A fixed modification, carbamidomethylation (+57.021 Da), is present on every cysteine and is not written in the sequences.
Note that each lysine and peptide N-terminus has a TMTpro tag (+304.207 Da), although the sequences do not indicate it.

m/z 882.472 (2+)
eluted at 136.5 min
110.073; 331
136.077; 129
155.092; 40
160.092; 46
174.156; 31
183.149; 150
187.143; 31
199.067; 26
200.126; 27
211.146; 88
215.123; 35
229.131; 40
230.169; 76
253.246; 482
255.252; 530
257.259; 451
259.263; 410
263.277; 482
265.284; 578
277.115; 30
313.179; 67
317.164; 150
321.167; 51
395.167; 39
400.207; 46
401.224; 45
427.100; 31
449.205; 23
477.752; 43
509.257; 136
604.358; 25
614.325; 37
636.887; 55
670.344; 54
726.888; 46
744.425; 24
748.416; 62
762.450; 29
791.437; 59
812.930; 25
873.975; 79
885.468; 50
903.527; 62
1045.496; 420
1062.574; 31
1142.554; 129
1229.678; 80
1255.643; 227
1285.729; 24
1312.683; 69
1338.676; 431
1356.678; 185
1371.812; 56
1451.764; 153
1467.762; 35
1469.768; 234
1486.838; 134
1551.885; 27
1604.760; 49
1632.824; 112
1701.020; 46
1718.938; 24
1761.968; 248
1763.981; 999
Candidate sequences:
  ALGSDHCPITLYL	0.99
Modified residues: only the fixed ones
Calculated mass: 1762.9248 Da
Bond coverage: 8 of 12
From protein: DNA repair nuclease/redox regulator APEX1 (APE, Q9Z2J2)
Residues: 303-315
Species: Cricetulus griseus
Neutral mass: 1762.929 Da
Stretches of unproven order: A1-D5
Marked peaks:
H immonium	110.073
Y immonium	136.077
y5-H2O	604.358
b5	748.416
b6	885.468
b7	1045.496
b8	1142.554
b9	1255.643
b10-H2O	1338.676
b10	1356.678
b11-H2O	1451.764
b11	1469.768
b12	1632.824

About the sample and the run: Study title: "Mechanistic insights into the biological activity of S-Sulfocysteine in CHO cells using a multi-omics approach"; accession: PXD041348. The specimen is from Cricetulus griseus. The sample: run type: fraction series; strain: CHO-K1 GS; material: cells; extract: tryptic peptides, high pH reversed-phase fraction; fraction: fraction 3. The digestion used trypsin. Mass spectrometer: timsTOF Pro.